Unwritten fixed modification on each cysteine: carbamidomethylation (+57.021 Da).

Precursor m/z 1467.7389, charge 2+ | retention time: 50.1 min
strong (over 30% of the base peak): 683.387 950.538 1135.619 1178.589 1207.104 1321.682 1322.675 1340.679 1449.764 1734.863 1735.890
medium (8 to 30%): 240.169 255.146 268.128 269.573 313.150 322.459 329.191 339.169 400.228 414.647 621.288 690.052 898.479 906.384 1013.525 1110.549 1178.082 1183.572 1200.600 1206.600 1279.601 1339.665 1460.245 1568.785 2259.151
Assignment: GPTGPIGPP[Oxidation]GPAGQP[Oxidation]GDKGEGGAPGLP[Oxidation]GIAGPR [very low]
Fragment matches:
* 1734.86 = y19
* 950.54 = y10
* 1449.76 = y16
* 683.39 = y7
* 1135.62 = y13
* 1207.10 = y27(2+) iso1
* 1322.68 = y15 iso1
* 1321.68 = y15
* 1206.60 = y27(2+)
* 1178.08 = y26(2+)
* 1183.57 = b14-17
* 329.19 = y3
* 1200.60 = b14
* 313.15 = b4
* 400.23 = y4
* 255.15 = y2-17
* 268.13 = GPP[Oxidation] internal

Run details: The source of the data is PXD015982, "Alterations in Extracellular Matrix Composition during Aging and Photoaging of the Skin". The biological source of the sample is Homo sapiens. Protein cleavage by trypsin. Instrument: LTQ Orbitrap Velos (fragmentation by HCD).